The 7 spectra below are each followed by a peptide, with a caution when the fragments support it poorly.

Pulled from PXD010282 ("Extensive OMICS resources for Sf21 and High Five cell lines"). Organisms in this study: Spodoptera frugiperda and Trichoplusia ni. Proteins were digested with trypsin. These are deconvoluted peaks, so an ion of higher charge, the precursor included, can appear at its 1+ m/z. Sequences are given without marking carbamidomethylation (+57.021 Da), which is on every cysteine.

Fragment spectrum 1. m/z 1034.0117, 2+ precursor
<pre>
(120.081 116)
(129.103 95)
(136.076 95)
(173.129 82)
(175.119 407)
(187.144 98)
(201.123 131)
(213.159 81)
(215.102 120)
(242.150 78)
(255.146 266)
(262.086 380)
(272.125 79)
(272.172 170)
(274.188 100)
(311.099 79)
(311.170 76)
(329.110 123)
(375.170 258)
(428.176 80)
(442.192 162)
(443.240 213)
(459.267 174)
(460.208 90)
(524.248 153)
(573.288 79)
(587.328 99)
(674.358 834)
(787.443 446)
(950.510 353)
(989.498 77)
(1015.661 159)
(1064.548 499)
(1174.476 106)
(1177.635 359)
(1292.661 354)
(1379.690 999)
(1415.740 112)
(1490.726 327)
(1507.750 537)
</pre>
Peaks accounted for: [(175.119, "y(1) +R"), (274.188, "y(2) +V"), (459.267, "y(4) +NA"), (587.328, "y(5) +Q"), (674.358, "y(6) +S"), (787.443, "y(7) +I"), (950.510, "y(8) +Y"), (1064.548, "y(9) +N"), (1177.635, "y(10) +L"), (1292.661, "y(11) +D"), (1379.690, "y(12) +S"), (1507.750, "y(13) +Q"), (215.102, "b(2) +VN(+0.98)"), (272.125, "b(3) +G"), (1490.726, "y(13)-NH3"), (428.176, "b(5)-H2O"), (173.129, "int. SL-CO"), (201.123, "int. SL"), (242.150, "int. LQ"), (136.076, "immonium Y")]
Proposed sequence: VN(+0.98)GSSLQSDLNYISQNAVR at M+1
Confidence: fairly high, 90%
Other possibilities: none close

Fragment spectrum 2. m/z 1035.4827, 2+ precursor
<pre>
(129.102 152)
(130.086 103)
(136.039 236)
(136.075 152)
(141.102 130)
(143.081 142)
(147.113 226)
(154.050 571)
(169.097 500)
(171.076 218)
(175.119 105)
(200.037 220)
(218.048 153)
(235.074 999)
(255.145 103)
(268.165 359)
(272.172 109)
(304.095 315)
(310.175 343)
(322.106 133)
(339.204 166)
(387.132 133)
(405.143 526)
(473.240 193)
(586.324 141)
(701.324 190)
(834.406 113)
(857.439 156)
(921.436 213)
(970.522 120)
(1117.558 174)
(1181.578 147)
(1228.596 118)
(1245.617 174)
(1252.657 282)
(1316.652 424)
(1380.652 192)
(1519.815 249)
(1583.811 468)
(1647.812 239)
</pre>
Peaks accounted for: [(147.113, "y(1) +K"), (310.175, "y(2) +Y"), (473.240, "y(3) +Y"), (586.324, "y(4) +L"), (1380.652, "y(11)"), (1647.812, "y(14) +PAV"), (235.074, "b(2) +SM(+15.99)"), (322.106, "b(3) +S"), (129.102, "y(1)-H2O"), (130.086, "y(1)-NH3"), (171.076, "b(2)-CH4SO"), (304.095, "b(3)-H2O"), (405.143, "b(4)-H2O"), (268.165, "int. PAV"), (339.204, "int. PAVA"), (136.075, "immonium Y")]
Proposed sequence: SM(+15.99)STPAVAQM(+31.99)LSTMLYYK
Confidence: medium, 70%
Other possibilities: SM(+15.99)STPAVAQMLSTM(+31.99)LYYK (very low, 20%)
These differ only in where the modification sits.

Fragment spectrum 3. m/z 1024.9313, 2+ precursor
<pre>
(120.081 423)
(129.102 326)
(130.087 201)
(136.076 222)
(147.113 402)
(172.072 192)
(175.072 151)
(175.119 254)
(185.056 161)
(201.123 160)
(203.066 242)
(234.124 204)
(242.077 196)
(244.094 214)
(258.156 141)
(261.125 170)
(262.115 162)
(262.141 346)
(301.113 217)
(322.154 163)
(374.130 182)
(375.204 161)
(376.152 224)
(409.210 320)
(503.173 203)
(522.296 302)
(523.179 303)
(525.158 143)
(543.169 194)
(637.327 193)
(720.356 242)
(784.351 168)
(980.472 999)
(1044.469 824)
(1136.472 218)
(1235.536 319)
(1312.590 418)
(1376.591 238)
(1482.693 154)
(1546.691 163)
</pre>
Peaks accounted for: [(147.113, "y(1) +K"), (262.141, "y(2) +D"), (409.210, "y(3) +F"), (522.296, "y(4) +L"), (637.327, "y(5) +D"), (784.351, "y(6) +M(+15.99)"), (1044.469, "y(8) +PY"), (1376.591, "y(10) +NW(+31.99)"), (1546.691, "y(12) +GI"), (203.066, "b(2) +DS"), (374.130, "b(4) +GN"), (503.173, "b(5) +E"), (129.102, "y(1)-H2O"), (130.087, "y(1)-NH3"), (720.356, "y(6)-CH4SO"), (980.472, "y(8)-CH4SO"), (1312.590, "y(10)-CH4SO"), (1482.693, "y(12)-CH4SO"), (185.056, "b(2)-H2O"), (242.077, "b(3)-H2O"), (543.169, "b(6)-NH3"), (175.072, "a(2)"), (172.072, "int. GN"), (244.094, "int. NE"), (261.125, "int. PY"), (301.113, "int. GNE"), (376.152, "int. M(+15.99)DL"), (120.081, "immonium F"), (136.076, "immonium Y")]
Proposed sequence: DSGNEGINW(+31.99)PYM(+15.99)DLFDK
Confidence: fairly high, 85%
Other possibilities: none close
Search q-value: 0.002

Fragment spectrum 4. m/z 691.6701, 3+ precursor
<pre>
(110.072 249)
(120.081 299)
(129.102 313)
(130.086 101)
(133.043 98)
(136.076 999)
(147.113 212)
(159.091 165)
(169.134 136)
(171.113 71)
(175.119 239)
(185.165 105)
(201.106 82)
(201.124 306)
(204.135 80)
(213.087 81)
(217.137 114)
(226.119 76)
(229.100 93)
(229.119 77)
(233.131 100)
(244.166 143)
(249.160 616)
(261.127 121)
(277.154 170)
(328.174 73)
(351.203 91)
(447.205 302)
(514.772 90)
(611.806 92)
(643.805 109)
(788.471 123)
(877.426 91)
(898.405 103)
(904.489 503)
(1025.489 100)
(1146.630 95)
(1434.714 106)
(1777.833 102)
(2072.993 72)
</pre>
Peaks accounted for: [(175.119, "y(1) +R"), (904.489, "y(8)"), (1146.630, "y(10) +NK"), (1434.714, "y(12) +CQ"), (277.154, "b(2) +YL"), (1777.833, "y(15)-H2O"), (249.160, "a(2)"), (171.113, "int. GI"), (201.124, "int. LS"), (213.087, "int. PD"), (120.081, "immonium F"), (133.043, "immonium C(cam)"), (136.076, "immonium Y")]
Proposed sequence: YLETMCQNKPDFLSGIR at M+1
Confidence: fairly high, 85%
Other possibilities: none close
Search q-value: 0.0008

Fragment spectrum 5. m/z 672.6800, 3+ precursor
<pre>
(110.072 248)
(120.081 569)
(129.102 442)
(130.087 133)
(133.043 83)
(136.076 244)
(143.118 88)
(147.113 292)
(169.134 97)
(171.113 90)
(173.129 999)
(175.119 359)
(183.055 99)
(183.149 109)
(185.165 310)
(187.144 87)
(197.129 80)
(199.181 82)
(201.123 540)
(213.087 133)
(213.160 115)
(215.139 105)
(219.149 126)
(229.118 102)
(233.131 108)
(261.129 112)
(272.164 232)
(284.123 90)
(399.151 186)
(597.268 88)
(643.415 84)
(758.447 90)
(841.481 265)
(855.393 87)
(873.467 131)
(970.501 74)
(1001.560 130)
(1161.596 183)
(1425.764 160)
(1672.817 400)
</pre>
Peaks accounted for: [(175.119, "y(1) +R"), (643.415, "y(5)"), (758.447, "y(6) +D"), (873.467, "y(7) +D"), (1001.560, "y(8) +K"), (1161.596, "y(9) +C"), (1672.817, "y(14)"), (201.123, "b(2) +SI"), (272.164, "b(3) +A"), (173.129, "a(2)"), (213.087, "int. PD"), (229.118, "int. DL"), (284.123, "int. APD"), (399.151, "int. PDAD"), (133.043, "immonium C(cam)")]
Proposed sequence: SIAAPDADLCKDDLELLR at M+1
Confidence: fairly high, 90%
Other possibilities: none close
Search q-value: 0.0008

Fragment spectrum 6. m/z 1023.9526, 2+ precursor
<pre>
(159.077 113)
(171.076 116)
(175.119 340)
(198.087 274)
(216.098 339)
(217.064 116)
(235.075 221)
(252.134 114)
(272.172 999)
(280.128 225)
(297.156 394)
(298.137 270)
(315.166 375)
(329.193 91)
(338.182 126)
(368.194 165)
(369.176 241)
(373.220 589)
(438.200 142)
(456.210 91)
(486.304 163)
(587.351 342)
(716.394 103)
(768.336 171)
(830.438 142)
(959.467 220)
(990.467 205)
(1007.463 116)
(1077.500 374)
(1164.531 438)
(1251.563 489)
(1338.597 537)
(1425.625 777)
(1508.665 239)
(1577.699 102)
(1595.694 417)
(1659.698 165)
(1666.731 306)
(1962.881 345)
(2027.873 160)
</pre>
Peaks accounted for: [(175.119, "y(1) +R"), (272.172, "y(2) +P"), (373.220, "y(3) +T"), (486.304, "y(4) +L"), (587.351, "y(5) +T"), (716.394, "y(6) +E"), (830.438, "y(7) +N"), (990.467, "y(8) +C"), (1077.500, "y(9) +S"), (1164.531, "y(10) +S"), (1251.563, "y(11) +S"), (1338.597, "y(12) +S"), (1425.625, "y(13) +S"), (1659.698, "y(15) +SM(+15.99)"), (216.098, "b(2) +QS"), (315.166, "b(3) +V"), (1508.665, "y(14)-CH4SO"), (1595.694, "y(15)-CH4SO"), (1666.731, "y(16)-CH4SO"), (198.087, "b(2)-H2O"), (297.156, "b(3)-H2O"), (298.137, "b(3)-NH3"), (368.194, "b(4)-H2O"), (369.176, "b(4)-NH3"), (456.210, "b(5)-NH3"), (159.077, "int. AS"), (217.064, "int. SM(+15.99)-H2O"), (235.075, "int. SM(+15.99)")]
Proposed sequence: QSVASM(+15.99)SSSSSCNETLTPR at M+2
Confidence: high, 99%
Other possibilities: none close
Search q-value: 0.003

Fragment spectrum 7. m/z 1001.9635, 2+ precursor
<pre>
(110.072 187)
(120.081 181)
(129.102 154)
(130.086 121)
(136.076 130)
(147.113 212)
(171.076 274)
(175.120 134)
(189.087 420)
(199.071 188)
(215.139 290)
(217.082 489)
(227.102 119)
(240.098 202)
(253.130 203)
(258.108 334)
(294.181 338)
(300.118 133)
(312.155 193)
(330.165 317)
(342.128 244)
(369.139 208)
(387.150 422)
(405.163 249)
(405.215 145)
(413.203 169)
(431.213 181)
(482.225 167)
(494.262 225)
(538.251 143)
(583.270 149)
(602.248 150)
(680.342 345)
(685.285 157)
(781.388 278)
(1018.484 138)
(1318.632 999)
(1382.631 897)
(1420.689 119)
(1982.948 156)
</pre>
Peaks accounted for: [(147.113, "y(1) +K"), (294.181, "y(2) +F"), (494.262, "y(4) +AE"), (680.342, "y(5) +W"), (781.388, "y(6) +T"), (1382.631, "y(11)"), (189.087, "b(2) +ST"), (405.163, "b(4) +SE"), (129.102, "y(1)-H2O"), (130.086, "y(1)-NH3"), (405.215, "y(3)-H2O"), (1318.632, "y(11)-CH4SO"), (171.076, "b(2)-H2O"), (258.108, "b(3)-H2O"), (387.150, "b(4)-H2O"), (199.071, "int. SE-H2O"), (215.139, "int. LT"), (217.082, "int. SE"), (227.102, "int. PE"), (312.155, "int. SEL-H2O"), (330.165, "int. SEL"), (342.128, "int. PED"), (431.213, "int. TSEL"), (602.248, "int. PEDM(+15.99)L"), (120.081, "immonium F")]
Proposed sequence: STSELTPEDM(+15.99)LTWAEFK at M+2
Confidence: fairly high, 95%
Other possibilities: none close
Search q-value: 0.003